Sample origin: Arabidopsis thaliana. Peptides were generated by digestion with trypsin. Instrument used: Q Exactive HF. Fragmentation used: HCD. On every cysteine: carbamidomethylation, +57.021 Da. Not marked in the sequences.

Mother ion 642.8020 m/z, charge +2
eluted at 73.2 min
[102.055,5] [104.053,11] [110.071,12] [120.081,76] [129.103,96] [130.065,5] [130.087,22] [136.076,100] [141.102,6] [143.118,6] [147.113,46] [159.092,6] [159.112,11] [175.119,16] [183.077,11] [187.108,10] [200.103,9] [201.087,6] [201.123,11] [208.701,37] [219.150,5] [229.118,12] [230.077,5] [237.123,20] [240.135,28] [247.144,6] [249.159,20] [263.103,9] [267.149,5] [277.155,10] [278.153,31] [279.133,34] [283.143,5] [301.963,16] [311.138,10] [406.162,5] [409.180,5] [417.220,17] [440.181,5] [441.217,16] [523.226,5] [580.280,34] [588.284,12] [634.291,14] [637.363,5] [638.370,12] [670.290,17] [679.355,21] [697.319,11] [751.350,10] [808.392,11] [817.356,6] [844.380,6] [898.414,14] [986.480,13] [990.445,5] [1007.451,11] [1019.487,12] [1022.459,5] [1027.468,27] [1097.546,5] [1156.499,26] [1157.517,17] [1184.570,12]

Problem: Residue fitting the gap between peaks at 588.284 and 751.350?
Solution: The two peaks differ by 163.066; this matches tyrosine (Y), residue mass 163.063.

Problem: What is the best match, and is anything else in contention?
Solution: KEEFYFYMK [almost certain]

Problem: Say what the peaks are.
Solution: 147.11 -> y1 +K | 278.15 -> y2 +M | 441.22 -> y3 +Y | 588.28 -> y4 +F | 751.35 -> y5 +Y | 898.41 -> y6 +F | 1027.47 -> y7 +E | 1156.50 -> y8 +E | 697.32 -> b5 | 844.38 -> b6 +F | 1007.45 -> b7 +Y | 129.10 -> y1-H2O | 130.09 -> y1-NH3 | 240.14 -> b2-H2O | 634.29 -> precursor-NH3++ | 283.14 -> int FY-CO | 311.14 -> int FY | 406.16 -> int EEF | 440.18 -> int EFY | 102.06 -> imm(E) | 104.05 -> imm(M) | 120.08 -> imm(F) | 136.08 -> imm(Y)

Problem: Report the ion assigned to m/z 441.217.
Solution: That's y3 at m/z 441.217, in other words the last 3 residues (YMK), charge 1+.

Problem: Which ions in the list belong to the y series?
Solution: y1, y2, y3, y4, y5, y6, y7 and y8.

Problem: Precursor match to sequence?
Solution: We calculate m/z 642.8021, so the error is -0.2 ppm.

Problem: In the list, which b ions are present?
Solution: b5, b6 and b7.